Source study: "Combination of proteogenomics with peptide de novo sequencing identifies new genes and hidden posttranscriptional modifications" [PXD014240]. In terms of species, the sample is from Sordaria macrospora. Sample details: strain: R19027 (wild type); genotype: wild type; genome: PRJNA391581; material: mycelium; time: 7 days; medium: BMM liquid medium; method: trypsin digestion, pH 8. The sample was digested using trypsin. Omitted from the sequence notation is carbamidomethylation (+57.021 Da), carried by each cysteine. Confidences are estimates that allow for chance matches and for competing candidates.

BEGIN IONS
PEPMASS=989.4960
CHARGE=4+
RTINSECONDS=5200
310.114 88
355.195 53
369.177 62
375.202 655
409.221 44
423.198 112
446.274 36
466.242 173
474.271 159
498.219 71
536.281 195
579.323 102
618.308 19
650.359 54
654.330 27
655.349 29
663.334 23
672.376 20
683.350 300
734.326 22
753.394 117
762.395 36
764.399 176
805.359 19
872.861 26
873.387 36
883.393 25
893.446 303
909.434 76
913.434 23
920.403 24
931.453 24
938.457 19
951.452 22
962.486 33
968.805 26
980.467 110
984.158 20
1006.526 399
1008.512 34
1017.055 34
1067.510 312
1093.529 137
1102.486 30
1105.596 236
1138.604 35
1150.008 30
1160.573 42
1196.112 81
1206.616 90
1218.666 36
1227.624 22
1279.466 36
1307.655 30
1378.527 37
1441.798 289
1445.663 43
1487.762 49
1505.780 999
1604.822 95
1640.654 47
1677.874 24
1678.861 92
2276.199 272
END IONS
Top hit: DGHIIFPSAEPAAEEAGAEQEKPFSQLVIENALGYAR
Estimated confidence: very strong
PTMs: none; Molecular formula: C176H268N46O58; Error: +2.9 ppm; Explained intensity: 42%; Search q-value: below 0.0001; Protein match: CSN8/PSMD8/EIF3K domain-containing protein (SMACR_03534, A0A8S9A2V4); Protein positions: 246-282
Interpreted peaks: 310.114 b3, 355.195 internal EKP, 369.177 internal AEPA, 409.221 y3, 423.198 b4, 466.242 y4, 498.219 internal PAAEE, 536.281 b5, 579.323 y5, 618.308 b12(2+), 650.359 y6, 655.349 a6, 683.350 b6, 762.395 b7-18, 764.399 y7, 893.446 y8, 938.457 b9, 1006.526 y9, 1067.510 b10, 1105.596 y10, 1196.112 y22(2+), 1218.666 y11, 1677.874 y15